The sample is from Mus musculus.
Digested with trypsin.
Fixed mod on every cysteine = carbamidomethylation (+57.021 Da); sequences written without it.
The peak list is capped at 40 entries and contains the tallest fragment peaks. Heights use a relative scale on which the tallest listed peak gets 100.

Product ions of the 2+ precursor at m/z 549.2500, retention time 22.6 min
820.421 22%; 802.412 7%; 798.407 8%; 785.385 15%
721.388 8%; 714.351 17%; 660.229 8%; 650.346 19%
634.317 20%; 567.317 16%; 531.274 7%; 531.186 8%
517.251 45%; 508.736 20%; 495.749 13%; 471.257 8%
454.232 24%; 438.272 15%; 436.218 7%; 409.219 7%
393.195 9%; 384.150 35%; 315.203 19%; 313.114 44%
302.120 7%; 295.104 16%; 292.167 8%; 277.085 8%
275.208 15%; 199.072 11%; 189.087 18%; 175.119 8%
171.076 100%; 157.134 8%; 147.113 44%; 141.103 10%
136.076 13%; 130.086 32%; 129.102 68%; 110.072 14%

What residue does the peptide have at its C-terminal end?
Lysine, symbol K.

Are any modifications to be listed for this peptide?
Yes. Modification(s): cyclisation to pyroglutamate on the N-terminus and oxidation on M5.

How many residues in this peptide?
9 residues.

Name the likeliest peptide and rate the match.
#1 (-17.03)-QSNAM(+15.99)EYKK, 99%

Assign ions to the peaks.
147.113 = y1 +K, 275.208 = y2 +K, 438.272 = y3 +Y, 567.317 = y4 +E, 714.351 = y5 +M(+15.99), 785.385 = y6 +A, 393.195 = y6 2+, 199.072 = b2 +(-17.03)-QS, 313.114 = b3 +N, 384.150 = b4 +A, 531.186 = b5 +M(+15.99), 660.229 = b6 +E, 129.102 = y1-H2O, 130.086 = y1-NH3, 650.346 = y5-CH4SO, 721.388 = y6-CH4SO, 295.104 = b3-H2O, 171.076 = a2, 517.251 = p-CH4SO 2+, 277.085 = internal M(+15.99)E, 292.167 = internal YK, 136.076 = imm Y

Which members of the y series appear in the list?
y1, y2, y3, y4, y5 and y6.

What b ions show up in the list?
b2, b3, b4, b5 and b6.

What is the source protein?
Calnexin (Canx, P35564), residues 509 to 517.